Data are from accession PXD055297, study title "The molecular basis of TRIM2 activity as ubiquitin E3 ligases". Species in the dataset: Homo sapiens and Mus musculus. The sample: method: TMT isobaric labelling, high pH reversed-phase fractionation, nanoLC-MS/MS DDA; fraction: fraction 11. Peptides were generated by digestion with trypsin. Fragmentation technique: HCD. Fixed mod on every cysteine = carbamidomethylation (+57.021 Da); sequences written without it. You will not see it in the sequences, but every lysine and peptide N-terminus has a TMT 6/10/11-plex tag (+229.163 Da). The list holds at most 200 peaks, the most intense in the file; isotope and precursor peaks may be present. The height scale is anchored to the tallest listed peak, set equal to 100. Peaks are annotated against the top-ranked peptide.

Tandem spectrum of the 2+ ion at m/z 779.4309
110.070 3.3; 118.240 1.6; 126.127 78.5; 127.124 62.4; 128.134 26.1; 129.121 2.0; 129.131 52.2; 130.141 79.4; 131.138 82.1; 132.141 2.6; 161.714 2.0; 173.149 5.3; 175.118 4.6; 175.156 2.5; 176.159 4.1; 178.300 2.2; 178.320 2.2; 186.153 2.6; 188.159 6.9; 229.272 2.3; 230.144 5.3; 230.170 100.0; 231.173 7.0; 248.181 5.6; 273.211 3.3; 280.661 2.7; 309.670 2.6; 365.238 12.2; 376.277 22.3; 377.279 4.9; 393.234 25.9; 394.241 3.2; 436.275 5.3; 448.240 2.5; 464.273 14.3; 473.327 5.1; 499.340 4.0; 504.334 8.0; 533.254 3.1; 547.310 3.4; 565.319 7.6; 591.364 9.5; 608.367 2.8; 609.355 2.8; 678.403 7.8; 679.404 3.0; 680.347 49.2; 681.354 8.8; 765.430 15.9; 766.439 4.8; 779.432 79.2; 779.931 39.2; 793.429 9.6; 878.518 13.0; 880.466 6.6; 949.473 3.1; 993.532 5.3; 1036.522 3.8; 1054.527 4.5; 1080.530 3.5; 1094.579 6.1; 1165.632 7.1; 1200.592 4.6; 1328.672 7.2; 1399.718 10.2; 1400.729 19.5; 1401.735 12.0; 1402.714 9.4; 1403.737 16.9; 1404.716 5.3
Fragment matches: 126.127 reporter ion | 127.124 reporter ion | 128.134 reporter ion | 129.131 reporter ion | 130.141 reporter ion | 131.138 reporter ion | 132.141 reporter ion isotope | 230.170 cleaved tag | 231.173 cleaved tag isotope | 365.238 a1 | 376.277 y1 | 377.279 y1 isotope | 393.234 b1 | 394.241 b1 isotope | 436.275 a2 | 464.273 b2 | 504.334 y2 | 547.310 b3-H2O | 565.319 b3 | 591.364 y3 | 678.403 y4 | 679.404 y4 isotope | 680.347 b4 | 681.354 b4 isotope | 765.430 y5 | 766.439 y5 isotope | 779.432 precursor++ | 779.931 precursor++ isotope | 793.429 b5 | 878.518 y6 | 880.466 b6 | 949.473 b7-H2O | 993.532 y7 | 1036.522 b8-H2O | 1054.527 b8 | 1094.579 y8 | 1165.632 y9
Top hit: YATDISSSQK (0.99)
Formula: C62[13C]8H114N14[15N]2O23
Calculated mass: 1556.8452 Da
Precursor mass error: +1.3 ppm
Explained intensity: 84%
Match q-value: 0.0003
Protein match: Adenomatous polyposis coli protein (Apc, Q61315)
Protein positions: 1182-1191
Organism: Mus musculus
Observed mass: 1556.847 Da
Order not shown by the fragments: none